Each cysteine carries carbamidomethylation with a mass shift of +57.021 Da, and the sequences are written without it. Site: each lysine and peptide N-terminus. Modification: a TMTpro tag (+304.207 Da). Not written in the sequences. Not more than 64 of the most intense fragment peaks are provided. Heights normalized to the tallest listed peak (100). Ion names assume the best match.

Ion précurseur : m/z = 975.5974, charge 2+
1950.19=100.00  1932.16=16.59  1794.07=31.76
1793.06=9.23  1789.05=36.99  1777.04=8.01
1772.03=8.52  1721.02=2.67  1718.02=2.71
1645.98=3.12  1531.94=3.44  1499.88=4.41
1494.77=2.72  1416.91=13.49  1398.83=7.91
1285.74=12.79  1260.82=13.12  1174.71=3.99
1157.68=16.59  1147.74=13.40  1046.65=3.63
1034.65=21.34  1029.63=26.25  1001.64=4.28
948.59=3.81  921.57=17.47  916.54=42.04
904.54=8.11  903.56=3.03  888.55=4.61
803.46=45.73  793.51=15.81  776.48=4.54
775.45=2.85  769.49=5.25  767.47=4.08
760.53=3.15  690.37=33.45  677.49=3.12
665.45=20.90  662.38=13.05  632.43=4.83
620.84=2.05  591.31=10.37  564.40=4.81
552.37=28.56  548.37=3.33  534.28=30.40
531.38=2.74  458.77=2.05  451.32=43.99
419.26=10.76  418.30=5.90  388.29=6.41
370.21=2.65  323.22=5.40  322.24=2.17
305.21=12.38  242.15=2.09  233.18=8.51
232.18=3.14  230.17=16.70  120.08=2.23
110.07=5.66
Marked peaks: 451.32 [y1 +K] | 552.37 [y2 +T] | 665.45 [y3 +L] | 793.51 [y4 +Q] | 921.57 [y5 +Q] | 1034.65 [y6 +L] | 1147.74 [y7 +L] | 1260.82 [y8 +L] | 1416.91 [y10 +GV] | 1531.94 [y11 +D] | 419.26 [b1 +N] | 534.28 [b2 +D] | 591.31 [b3 +G] | 690.37 [b4 +V] | 803.46 [b5 +L] | 916.54 [b6 +L] | 1029.63 [b7 +L] | 1157.68 [b8 +Q] | 1285.74 [b9 +Q] | 1398.83 [b10 +L] | 1499.88 [b11 +T] | 776.48 [y4-NH3] | 903.56 [y5-H2O] | 904.54 [y5-NH3] | 662.38 [a4] | 888.55 [a6] | 1001.64 [a7] | 1950.19 [prec] | 242.15 [internal-LQ] | 370.21 [internal-LQQ] | 305.21 [intact tag]
Call: NDGVLLLQQLTK
Confidence: 0.99
Chemical formula: C75[13C]14H154N18[15N]4O25; Mass error: -0.2 ppm; Bond coverage: 11 of 11; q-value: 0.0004; Protein match: General vesicular transport factor p115 (USO1, A0A9F2R6Z6); Location: 189-200

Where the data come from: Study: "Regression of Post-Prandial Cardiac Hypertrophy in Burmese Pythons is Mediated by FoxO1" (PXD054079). Sample from Python bivittatus. Sample conditions: material: heart ventricle tissue; mixed: pooled feeding timepoints (TMT multiplex). Digestion protease: trypsin. Acquired on Q Exactive HF-X. The software merged each recognised isotope cluster into one peak at charge 1.